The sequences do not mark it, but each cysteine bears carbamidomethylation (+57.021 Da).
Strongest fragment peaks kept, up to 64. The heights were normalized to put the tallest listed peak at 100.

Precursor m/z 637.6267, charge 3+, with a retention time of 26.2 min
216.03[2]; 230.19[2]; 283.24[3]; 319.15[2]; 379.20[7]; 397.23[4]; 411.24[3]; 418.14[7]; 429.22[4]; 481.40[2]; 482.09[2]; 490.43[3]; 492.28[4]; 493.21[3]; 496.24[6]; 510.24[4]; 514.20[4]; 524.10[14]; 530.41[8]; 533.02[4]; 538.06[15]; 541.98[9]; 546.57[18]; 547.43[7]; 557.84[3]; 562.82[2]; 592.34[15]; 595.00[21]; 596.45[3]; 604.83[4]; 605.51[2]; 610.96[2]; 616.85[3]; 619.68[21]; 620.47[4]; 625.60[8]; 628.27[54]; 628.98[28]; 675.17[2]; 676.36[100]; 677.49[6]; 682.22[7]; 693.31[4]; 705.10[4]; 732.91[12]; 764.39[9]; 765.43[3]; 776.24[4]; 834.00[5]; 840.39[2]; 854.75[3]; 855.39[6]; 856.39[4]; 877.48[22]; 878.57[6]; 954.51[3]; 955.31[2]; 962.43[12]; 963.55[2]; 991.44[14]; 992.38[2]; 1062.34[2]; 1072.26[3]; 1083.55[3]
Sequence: EDDSIYEFEEKPANPK (prob. 99%)
Theoretical neutral mass: 1909.8582 Da; Cleavages seen: 5 of 15; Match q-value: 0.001; From protein: Glucose-1-phosphate adenylyltransferase (glgC_1, A0A136WBF5); Neutral mass: 1909.858 Da
Identified fragments: 411.24 [y4-18], 530.41 [y9(2+)], 595.00 [y10(2+)], 676.36 [y11(2+)], 693.31 [b11(2+)], 732.91 [y12(2+) or b12-18(2+)], 834.00 [y14(2+)]

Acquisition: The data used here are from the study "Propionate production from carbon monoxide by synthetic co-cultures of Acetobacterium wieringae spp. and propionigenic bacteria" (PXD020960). Organisms in this study: Acetobacterium wieringae and Anaerotignum neopropionicum DSM 3847. Cell pellets lysed in SDS buffer with sonication; 60 µg protein run shortly on SDS-PAGE, lane cut into four slices, reduced, alkylated, in-gel trypsin digested, C18 cleanup; nanoLC C18 reversed phase, LTQ-Orbitrap XL positive mode, data-dependent CID MS/MS, label-free quantitation. Experimental condition: strain: Acetobacterium wieringae strain JM + Anaerotignum neopropionicum DSM 3847; material: cell pellet; treatment: carbon monoxide with 20 mM acetate; medium: basal medium with 1 mM formate, 0.1 g/L yeast extract, 20 mM acetate, CO/N2/CO2 (50:30:20) headspace; time: day 15; extract: SDS lysate, in-gel trypsin digest; fraction: gel slice 2. Protein digestion was performed with trypsin. Peptides were fragmented with CID. Fragment m/z values are accurate only to about 0.5.